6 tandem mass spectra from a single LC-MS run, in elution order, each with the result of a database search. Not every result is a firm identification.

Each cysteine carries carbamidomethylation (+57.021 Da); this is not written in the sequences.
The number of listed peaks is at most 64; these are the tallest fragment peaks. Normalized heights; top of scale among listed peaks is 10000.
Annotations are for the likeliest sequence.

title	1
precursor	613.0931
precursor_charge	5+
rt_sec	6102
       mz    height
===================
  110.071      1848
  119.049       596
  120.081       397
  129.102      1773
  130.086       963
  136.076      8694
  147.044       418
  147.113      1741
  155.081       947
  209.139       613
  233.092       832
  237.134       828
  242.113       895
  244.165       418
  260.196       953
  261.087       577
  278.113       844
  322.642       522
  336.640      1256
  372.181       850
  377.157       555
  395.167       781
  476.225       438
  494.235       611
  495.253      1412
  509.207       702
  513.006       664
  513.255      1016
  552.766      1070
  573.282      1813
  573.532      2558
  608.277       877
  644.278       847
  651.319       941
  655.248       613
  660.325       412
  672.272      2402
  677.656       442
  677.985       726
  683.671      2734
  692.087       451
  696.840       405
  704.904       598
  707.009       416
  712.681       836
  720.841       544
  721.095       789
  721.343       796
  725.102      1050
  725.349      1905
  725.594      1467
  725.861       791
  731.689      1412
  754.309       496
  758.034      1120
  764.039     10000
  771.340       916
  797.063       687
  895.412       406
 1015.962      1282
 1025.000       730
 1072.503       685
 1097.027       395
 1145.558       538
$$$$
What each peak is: 147.113 y(1), 260.196 y(2), 495.253 y(8)++, 552.766 y(9)++, 651.319 y(17)+++, 1025.000 y(18)++, 683.671 y(18)+++, 712.681 y(19)+++, 1097.027 y(20)++, 731.689 y(20)+++, 1145.558 y(21)++, 764.039 y(21)+++, 797.063 y(22)+++, 278.113 b(2), 672.272 b(5), 336.640 b(5)++, 771.340 b(6), 129.102 y(1)-H2O, 130.086 y(1)-NH3, 261.087 b(2)-NH3, 655.248 b(5)-NH3, 754.309 b(6)-NH3, 644.278 a(5), 155.081 internal PG, 209.139 internal HV-CO, 237.134 internal HV, 242.113 internal PGS, 377.157 internal EQH-H2O, 395.167 internal EQH, 494.235 internal EQHV, 509.207 internal NEQH, 110.071 imm H, 120.081 imm F, 136.076 imm Y
Likeliest peptide: YNEQHVPGSPFTARVTGDDSMRMSHLK isolated at M+1 [90%]
Elemental formula: C130H202N40O42S2
Intensity explained: 67%
Stretches of unproven order: Y1-N2, E3-H5, F11-D18, S20-H25

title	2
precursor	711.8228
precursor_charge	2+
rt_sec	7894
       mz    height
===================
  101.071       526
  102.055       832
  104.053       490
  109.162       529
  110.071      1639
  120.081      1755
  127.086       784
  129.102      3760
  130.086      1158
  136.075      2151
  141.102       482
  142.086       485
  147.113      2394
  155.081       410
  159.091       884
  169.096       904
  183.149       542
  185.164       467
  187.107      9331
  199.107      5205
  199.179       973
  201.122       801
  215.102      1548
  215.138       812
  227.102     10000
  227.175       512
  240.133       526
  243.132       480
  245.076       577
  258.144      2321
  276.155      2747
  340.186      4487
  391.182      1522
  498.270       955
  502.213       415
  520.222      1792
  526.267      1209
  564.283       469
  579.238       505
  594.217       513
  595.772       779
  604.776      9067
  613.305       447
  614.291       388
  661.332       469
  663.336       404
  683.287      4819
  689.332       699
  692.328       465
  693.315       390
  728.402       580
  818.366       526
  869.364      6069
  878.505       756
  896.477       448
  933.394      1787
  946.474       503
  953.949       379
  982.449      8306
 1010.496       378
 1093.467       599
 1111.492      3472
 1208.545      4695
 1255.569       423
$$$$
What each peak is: 147.113 y(1), 276.155 y(2), 391.182 y(3), 520.222 y(4), 683.287 y(5), 869.364 y(6), 982.449 y(7), 1111.492 y(8), 1208.545 y(9), 604.776 y(9)++, 215.102 b(2), 129.102 y(1)-H2O, 130.086 y(1)-NH3, 258.144 y(2)-H2O, 502.213 y(4)-H2O, 595.772 y(9)-H2O++, 187.107 a(2), 199.107 internal PE-CO, 215.138 internal EL-CO, 227.102 internal PE, 243.132 internal EL, 245.076 internal ED, 340.186 internal PEL, 526.267 internal PELW, 594.217 internal WYED, 689.332 internal PELWY, 818.366 internal PELWYE, 102.055 imm E, 136.075 imm Y, 159.091 imm W
Likeliest peptide: DVPELWYEDEK [99%]
Elemental formula: C65H91N13O23
Precursor mass error: -2.8 ppm
Intensity explained: 81%
Stretches of unproven order: D1-V2

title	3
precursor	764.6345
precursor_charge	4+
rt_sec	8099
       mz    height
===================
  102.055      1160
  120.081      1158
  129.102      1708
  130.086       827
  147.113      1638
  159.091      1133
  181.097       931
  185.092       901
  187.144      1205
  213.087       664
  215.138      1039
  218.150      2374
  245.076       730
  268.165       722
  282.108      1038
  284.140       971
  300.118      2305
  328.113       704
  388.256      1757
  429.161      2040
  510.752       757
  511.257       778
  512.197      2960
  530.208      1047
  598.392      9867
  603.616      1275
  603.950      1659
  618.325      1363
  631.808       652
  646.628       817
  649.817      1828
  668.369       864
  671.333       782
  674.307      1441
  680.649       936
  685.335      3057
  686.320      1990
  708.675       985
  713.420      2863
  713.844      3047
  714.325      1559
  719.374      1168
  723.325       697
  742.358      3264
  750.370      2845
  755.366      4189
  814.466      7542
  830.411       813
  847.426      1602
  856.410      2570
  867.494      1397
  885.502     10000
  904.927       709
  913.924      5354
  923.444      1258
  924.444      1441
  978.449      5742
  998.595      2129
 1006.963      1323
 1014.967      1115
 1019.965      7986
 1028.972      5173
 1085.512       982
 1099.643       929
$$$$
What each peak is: 147.113 y(1), 218.150 y(2), 388.256 y(4), 598.392 y(6), 713.420 y(7), 814.466 y(8), 885.502 y(9), 998.595 y(10), 1099.643 y(11), 924.444 b(9), 649.817 b(13)++, 685.335 b(14)++, 713.844 b(15)++, 856.410 b(18)++, 913.924 b(19)++, 978.449 b(20)++, 1028.972 b(21)++, 686.320 b(21)+++, 1085.512 b(22)++, 129.102 y(1)-H2O, 130.086 y(1)-NH3, 867.494 y(9)-H2O, 755.366 b(16)-H2O++, 904.927 b(19)-H2O++, 1019.965 b(21)-H2O++, 185.092 internal PS, 187.144 internal TL-CO, 213.087 internal DP, 215.138 internal TL, 245.076 internal DE, 268.165 internal PLG, 282.108 internal PSD-H2O, 300.118 internal PSD, 429.161 internal PSDE, 530.208 internal PSDET, 102.055 imm E
Likeliest peptide: GRMGPPGRDSSSLAGTPSDETLATDPLGLAK isolated at M+1 [99%]
Elemental formula: C127H212N38O47S
Intensity explained: 74%
Stretches of unproven order: G1-D9, S10-L13, T16-S18, P26-L27, G28-L29

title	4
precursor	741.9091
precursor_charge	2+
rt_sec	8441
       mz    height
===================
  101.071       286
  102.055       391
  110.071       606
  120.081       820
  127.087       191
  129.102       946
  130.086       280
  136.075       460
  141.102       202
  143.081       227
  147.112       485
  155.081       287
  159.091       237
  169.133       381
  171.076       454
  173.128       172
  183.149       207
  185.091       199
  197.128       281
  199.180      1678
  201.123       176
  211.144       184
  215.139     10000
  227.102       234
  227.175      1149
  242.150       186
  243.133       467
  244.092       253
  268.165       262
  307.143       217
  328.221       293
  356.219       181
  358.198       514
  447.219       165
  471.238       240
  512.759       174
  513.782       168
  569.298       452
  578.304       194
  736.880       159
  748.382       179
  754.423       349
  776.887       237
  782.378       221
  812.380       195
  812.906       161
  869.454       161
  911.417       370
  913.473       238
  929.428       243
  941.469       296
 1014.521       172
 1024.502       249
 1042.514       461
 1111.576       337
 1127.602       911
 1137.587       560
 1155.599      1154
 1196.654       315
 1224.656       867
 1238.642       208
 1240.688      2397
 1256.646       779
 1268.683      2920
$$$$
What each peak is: 215.139 y(2), 328.221 y(3), 1127.602 y(10), 1256.646 y(11), 227.175 b(2), 356.219 b(3), 941.469 b(8), 471.238 b(8)++, 1155.599 b(10), 578.304 b(10)++, 1268.683 b(11), 197.128 y(2)-H2O, 1238.642 y(11)-H2O, 1137.587 b(10)-H2O, 569.298 b(10)-H2O++, 199.180 a(2), 913.473 a(8), 1240.688 a(11), 183.149 internal IP-CO, 211.144 internal IP, 243.133 internal LE, 244.092 internal EN, 102.055 imm E
Likeliest peptide: LLEGEENRITIPV [70%]

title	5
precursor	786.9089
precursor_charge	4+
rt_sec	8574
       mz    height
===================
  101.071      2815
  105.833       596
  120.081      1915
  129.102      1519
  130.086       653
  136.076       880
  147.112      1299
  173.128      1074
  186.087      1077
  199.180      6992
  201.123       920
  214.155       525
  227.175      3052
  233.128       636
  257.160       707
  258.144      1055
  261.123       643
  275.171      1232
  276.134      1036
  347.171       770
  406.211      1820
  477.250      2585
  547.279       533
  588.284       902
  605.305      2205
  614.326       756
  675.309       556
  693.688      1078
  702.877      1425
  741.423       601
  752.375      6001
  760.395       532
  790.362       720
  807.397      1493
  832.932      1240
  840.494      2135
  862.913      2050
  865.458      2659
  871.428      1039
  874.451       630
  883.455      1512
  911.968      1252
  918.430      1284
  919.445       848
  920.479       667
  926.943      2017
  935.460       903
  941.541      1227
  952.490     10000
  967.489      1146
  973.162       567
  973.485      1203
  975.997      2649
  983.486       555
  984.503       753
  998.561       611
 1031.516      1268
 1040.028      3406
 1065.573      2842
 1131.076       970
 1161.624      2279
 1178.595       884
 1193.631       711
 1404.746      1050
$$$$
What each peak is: 147.112 y(1), 275.171 y(2), 406.211 y(3), 477.250 y(4), 605.305 y(5), 752.375 y(6), 865.458 y(7), 952.490 y(8), 1065.573 y(9), 1193.631 y(10), 973.162 y(26)+++, 227.175 b(2), 741.423 b(7), 840.494 b(8), 941.541 b(9), 998.561 b(10), 1161.624 b(11), 1404.746 b(13), 702.877 b(13)++, 832.932 b(15)++, 883.455 b(16)++, 911.968 b(17)++, 975.997 b(18)++, 1040.028 b(19)++, 693.688 b(19)+++, 760.395 b(21)+++, 129.102 y(1)-H2O, 130.086 y(1)-NH3, 257.160 y(2)-H2O, 258.144 y(2)-NH3, 588.284 y(5)-NH3, 935.460 y(8)-NH3, 919.445 y(16)-NH3++, 983.486 y(17)-NH3++, 874.451 b(16)-H2O++, 967.489 b(18)-NH3++, 1031.516 b(19)-NH3++, 1131.076 b(21)-H2O++, 199.180 a(2), 173.128 internal LS-CO, 186.087 internal GQ, 201.123 internal LS, 233.128 internal PY-CO, 261.123 internal PY, 276.134 internal FQ, 347.171 internal FQA, 675.309 internal PYTGQQ, 101.071 imm Q, 120.081 imm F, 136.076 imm Y
Likeliest peptide: LLSAERAVTGYKDPYTGQQISLFQAMQK isolated at M+1 [99%]
Elemental formula: C140H223N37O43S
Intensity explained: 86%
Stretches of unproven order: S3-A7, K12-D13, P14-Y15

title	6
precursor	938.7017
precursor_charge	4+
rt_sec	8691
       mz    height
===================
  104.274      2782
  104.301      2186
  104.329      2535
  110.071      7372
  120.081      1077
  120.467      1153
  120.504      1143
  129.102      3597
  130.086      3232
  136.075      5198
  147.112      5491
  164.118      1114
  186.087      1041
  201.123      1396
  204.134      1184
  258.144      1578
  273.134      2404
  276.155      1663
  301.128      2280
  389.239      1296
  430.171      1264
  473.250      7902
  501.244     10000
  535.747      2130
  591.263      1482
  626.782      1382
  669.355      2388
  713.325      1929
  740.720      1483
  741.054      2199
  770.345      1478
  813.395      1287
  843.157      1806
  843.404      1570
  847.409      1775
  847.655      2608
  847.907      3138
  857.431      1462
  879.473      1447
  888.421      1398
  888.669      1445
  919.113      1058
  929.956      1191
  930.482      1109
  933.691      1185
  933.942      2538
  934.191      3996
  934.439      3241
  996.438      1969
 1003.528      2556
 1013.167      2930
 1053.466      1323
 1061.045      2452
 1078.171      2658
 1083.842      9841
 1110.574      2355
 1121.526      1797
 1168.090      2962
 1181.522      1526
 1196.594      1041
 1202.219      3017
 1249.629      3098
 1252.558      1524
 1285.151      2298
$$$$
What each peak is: 147.112 y(1), 276.155 y(2), 389.239 y(3), 879.473 y(14)++, 1003.528 y(16)++, 669.355 y(16)+++, 1061.045 y(17)++, 1110.574 y(18)++, 740.720 y(18)+++, 1168.090 y(19)++, 1249.629 y(20)++, 1285.151 y(21)++, 1013.167 y(26)+++, 847.409 y(29)++++, 201.123 b(2), 501.244 b(4), 713.325 b(6), 770.345 b(7), 996.438 b(9), 1053.466 b(10), 1181.522 b(11), 591.263 b(11)++, 1252.558 b(12), 626.782 b(12)++, 1078.171 b(28)+++, 129.102 y(1)-H2O, 130.086 y(1)-NH3, 258.144 y(2)-H2O, 473.250 a(4), 933.691 p-H2O++++, 933.942 p-NH3++++, 186.087 internal GQ, 273.134 internal YH-CO, 301.128 internal YH, 110.071 imm H, 120.081 imm F, 136.075 imm Y, 741.054 y(18)+++ iso1, 847.655 y(29)++++ iso1, 847.907 y(29)++++ iso2, 934.191 p-NH3++++ iso1, 934.439 p-NH3++++ iso2
Likeliest peptide: VTYHPDGPEGQAYDVDFTPPFRRINMVEELEK isolated at M+2 [99%]
Elemental formula: C168H249N43O53S
Intensity explained: 73%
Stretches of unproven order: V1-T2, P5-D6, P8-E9, F17-T18, P19-E28

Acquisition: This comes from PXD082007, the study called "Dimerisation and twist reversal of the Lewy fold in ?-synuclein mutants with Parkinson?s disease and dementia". The sample is from Homo sapiens. Sample conditions: material: brain; extract: sarkosyl-insoluble fraction; method: label-free LC-MS/MS, Q Exactive Plus. Peptides were produced with trypsin as the protease. Tandem mass spectra were obtained by HCD.